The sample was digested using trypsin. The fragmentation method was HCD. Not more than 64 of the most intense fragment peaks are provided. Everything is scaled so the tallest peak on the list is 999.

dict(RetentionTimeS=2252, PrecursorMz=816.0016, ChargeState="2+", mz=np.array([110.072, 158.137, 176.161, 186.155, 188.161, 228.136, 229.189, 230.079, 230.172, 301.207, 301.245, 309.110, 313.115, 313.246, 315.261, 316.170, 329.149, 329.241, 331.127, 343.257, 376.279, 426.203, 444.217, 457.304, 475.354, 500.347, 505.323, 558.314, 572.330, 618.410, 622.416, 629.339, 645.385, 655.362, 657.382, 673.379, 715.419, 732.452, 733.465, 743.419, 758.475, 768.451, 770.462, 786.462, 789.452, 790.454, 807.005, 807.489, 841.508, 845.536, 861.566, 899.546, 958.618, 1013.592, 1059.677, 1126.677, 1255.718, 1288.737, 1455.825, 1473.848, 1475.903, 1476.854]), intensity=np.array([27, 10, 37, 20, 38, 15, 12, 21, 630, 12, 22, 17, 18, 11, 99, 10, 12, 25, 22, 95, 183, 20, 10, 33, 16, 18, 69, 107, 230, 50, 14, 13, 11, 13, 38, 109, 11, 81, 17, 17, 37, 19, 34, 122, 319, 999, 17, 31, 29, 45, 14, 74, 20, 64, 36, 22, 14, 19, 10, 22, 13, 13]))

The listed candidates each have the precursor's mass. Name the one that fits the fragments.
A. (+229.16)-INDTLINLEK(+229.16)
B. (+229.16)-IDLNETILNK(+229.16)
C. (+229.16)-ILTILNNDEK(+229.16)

(+229.16)-INDTLINLEK(+229.16), listed as A. Matched b and y ions: 17 for A, 4 for B and 6 for C.

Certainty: 99%
Annotated peaks:
230.172,whole tag
313.115,internal NDT-H2O
315.261,a1
331.127,internal NDT
343.257,b1
376.279,y1
457.304,b2
505.323,y2
572.330,b3
618.410,y3
645.385,a4
655.362,b4-H2O
673.379,b4
715.419,y4-NH3
732.452,y4
768.451,b5-H2O
786.462,b5
807.489,parent-NH3++
845.536,y5
899.546,b6
958.618,y6
1013.592,b7
1059.677,y7
1126.677,b8
1255.718,b9
1288.737,y9